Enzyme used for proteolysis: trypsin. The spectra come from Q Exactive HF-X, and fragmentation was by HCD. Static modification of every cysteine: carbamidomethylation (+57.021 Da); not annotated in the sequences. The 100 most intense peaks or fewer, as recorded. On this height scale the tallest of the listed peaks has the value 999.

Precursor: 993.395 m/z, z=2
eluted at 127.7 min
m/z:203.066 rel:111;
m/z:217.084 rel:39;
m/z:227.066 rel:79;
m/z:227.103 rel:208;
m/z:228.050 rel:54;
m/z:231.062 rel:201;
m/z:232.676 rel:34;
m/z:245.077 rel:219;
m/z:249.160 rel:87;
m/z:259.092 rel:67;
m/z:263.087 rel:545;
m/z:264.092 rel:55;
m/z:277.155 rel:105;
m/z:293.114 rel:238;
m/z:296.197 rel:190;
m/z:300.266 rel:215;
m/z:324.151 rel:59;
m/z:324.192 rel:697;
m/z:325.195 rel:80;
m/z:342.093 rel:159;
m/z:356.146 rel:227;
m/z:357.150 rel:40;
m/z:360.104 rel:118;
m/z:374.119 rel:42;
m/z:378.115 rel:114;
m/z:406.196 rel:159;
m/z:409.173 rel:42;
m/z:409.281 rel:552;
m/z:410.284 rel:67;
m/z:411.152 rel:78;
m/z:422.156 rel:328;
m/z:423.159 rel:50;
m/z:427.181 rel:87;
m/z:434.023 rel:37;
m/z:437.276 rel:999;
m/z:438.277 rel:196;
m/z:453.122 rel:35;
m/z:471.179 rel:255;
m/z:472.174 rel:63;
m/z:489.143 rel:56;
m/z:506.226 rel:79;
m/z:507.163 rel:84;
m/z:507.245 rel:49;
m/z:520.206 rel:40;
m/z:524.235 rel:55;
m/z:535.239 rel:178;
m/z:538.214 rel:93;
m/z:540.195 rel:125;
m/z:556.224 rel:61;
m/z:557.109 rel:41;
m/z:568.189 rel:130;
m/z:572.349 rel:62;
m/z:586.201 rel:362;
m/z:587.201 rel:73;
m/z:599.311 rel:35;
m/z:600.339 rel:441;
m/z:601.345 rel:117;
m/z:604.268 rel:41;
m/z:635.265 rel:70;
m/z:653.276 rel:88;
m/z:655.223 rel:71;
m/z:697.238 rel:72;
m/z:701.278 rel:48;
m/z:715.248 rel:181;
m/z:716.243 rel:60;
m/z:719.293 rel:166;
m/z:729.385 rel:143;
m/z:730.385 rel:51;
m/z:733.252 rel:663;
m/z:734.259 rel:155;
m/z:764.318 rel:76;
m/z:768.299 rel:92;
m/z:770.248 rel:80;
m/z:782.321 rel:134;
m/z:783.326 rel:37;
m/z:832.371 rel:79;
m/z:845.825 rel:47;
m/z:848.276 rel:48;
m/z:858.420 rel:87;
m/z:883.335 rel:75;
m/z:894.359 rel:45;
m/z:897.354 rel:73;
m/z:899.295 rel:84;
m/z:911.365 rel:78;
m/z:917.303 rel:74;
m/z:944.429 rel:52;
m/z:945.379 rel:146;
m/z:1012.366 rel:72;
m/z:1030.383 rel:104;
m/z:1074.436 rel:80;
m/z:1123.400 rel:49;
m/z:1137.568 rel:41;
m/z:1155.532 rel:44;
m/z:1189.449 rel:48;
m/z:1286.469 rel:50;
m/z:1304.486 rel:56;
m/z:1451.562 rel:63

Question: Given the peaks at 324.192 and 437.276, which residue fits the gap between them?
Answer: That is a gap of 113.084, so it matches leucine or isoleucine (L/I) (residue mass 113.084).

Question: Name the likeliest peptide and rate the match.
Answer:
1. [Gln->pyro-Glu]-QLVIYEEIS[Phospho]DPEEDDE | 0.99

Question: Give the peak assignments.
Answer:
203.066	internal DD-28
227.103	internal PE
231.062	internal DD
245.077	y2-18
249.160	internal IY-28
259.092	internal EE
263.087	y2
264.092	y2+i
277.155	internal IY
293.114	internal YE
296.197	a3
324.192	b3
325.195	b3+i
356.146	internal PEE
357.150	internal PEE+i
360.104	y3-18
374.119	internal EED
378.115	y3
406.196	internal IYE
409.281	a4
410.284	a4+i
422.156	internal YEE
423.159	internal YEE+i
437.276	b4
438.277	b4+i
489.143	y4-18
535.239	internal IYEE
586.201	internal PEEDD
587.201	internal PEEDD+i
600.339	b5
601.345	b5+i
715.248	y6-18
729.385	b6
730.385	b6+i
733.252	y6
734.259	y6+i
848.276	y7
858.420	b7
917.303	y8-98
1030.383	y9-98

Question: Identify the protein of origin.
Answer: Protein SSX1 (SSX1, Q16384), residues 173 to 188 (other genes whose proteins hold it: 4).

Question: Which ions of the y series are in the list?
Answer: y2, y3, y6 and y7.